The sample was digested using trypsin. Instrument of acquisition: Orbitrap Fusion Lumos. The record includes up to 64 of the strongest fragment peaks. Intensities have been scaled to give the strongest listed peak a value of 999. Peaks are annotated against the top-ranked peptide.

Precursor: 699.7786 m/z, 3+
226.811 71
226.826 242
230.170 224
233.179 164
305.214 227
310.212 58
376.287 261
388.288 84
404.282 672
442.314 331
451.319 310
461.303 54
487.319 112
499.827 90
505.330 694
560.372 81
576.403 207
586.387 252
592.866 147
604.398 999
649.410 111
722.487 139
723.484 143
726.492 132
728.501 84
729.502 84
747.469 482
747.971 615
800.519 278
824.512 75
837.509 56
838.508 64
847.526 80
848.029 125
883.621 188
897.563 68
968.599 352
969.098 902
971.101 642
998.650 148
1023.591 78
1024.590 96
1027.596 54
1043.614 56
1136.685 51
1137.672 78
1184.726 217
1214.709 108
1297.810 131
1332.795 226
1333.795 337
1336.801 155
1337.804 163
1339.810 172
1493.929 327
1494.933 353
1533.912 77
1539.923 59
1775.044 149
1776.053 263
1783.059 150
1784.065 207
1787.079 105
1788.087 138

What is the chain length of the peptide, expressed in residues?
It has 10 residues.

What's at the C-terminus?
K, lysine.

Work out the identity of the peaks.
451.319 -> y1+ +K[TMTpro]; 883.621 -> y2+ +K[TMTpro]; 442.314 -> y2++; 998.650 -> y3+ +D; 499.827 -> y3++; 1184.726 -> y4+ +W; 592.866 -> y4++; 1297.810 -> y5+ +L; 649.410 -> y5++; 1493.929 -> y7+ +PV; 747.469 -> y7++; 847.526 -> y9++ +TV; 404.282 -> b1+ +[TMTpro]-V; 505.330 -> b2+ +T; 604.398 -> b3+ +V; 800.519 -> b5+ +PV; 1214.709 -> b8+ +LWD; 487.319 -> b2-H2O+; 586.387 -> b3-H2O+; 376.287 -> a1+; 576.403 -> a3+; 310.212 -> PVL internal; 1043.614 -> PVLWDK[TMTpro] internal; 305.214 -> intact tag; 747.971 -> y7++ iso1; 848.029 -> y9++ iso1; 1494.933 -> y7+ iso1

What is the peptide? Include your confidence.
#1 [TMTpro]-VTVPVLWDK[TMTpro]K[TMTpro] - 99%

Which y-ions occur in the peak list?
y1, y2, y3, y4, y5, y7 and y9.

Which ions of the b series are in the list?
b1, b2, b3, b5 and b8.

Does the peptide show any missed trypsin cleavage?
1 (after K9).

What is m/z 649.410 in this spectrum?
The ion observed at m/z 649.410 is y5++. It represents the last 5 residues (LWDKK), charge 2+.